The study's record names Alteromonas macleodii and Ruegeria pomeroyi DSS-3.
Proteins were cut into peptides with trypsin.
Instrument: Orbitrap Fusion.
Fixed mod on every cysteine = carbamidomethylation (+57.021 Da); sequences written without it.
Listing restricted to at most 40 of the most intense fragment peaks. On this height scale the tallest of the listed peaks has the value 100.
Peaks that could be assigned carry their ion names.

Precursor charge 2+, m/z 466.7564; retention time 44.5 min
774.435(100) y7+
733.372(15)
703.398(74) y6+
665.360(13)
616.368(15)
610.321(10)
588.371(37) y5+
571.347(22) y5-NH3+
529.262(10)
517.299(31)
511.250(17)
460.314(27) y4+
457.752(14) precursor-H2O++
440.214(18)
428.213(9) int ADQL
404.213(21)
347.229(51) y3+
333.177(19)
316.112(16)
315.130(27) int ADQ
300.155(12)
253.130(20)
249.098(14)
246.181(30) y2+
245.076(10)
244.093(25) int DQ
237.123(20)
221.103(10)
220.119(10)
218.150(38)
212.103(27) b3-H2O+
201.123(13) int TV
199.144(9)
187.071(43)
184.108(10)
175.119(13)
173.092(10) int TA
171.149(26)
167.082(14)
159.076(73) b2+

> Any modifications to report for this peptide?
The answer is no.

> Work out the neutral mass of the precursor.
Multiplying (m/z − 1.00728) by 2 gives a neutral mass of 931.498 Da.

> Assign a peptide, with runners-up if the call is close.
GTADQLTVK
Probability: 99%
Likely co-fragmented peptide: ADEVLADAK/2 at m/z 466.24, with b2+ at 187.07, y2+ at 218.15, b3+ at 316.11, y3+ at 333.18, y4+ at 404.21, y5+ at 517.30, y6+ at 616.37